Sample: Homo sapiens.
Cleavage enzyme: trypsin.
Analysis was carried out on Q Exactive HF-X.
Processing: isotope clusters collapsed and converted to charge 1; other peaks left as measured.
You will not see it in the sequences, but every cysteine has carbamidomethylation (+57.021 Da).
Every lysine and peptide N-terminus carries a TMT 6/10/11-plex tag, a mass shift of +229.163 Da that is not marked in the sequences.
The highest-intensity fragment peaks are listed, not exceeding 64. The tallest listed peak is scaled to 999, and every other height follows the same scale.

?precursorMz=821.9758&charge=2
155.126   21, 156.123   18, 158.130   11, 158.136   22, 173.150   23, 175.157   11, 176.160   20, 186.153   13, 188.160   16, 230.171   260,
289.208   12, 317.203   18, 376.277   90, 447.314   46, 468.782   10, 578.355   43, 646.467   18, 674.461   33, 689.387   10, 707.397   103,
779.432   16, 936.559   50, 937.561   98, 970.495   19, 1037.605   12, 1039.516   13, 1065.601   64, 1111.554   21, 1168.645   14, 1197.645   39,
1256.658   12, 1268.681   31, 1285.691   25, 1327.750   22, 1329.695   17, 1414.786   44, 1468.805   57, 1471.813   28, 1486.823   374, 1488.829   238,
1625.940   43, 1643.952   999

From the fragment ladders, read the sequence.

With m/z 821.9758 and charge 2+, the precursor has a neutral mass of 1641.937 Da.

y ions: C-terminus first, starting mass water plus a proton (19.018):
y1 376.277: +357.259 = K(+229.16)
y2 447.314: +71.037 = A
y3 578.355: +131.041 = M
y4 707.397: +129.042 = E
Last y -> MH+ (whole peptide): 935.55 = a gap, not read here

b ions, from the N-terminus, starting at a proton (1.007):
b1 317.203: +316.196 = S with the terminal +229.16
b2 674.461: +357.258 = K(+229.16)
b4 936.559: +262.098 = a gap that may be D + F, or M + M (this step gives no order)
b5 1065.601: +129.042 = E
Subtract the last b ion from the whole peptide (MH+, less water): 559.33 = a gap, not read here

These steps get as far as SK<262.098>EMAK, leaving the gaps open.

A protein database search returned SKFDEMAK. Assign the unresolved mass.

The gap of 262.098 is FD, calculated 262.095.
Peptide mass: 1641.937 Da (calculated).

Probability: 0.99
Explained peaks:
376.277	y1
447.314	y2
578.355	y3
707.397	y4
317.203	b1
674.461	b2
936.559	b4
468.782	b4 2+
1065.601	b5
689.387	y4-H2O
289.208	a1
646.467	a2
1037.605	a5
230.171	whole tag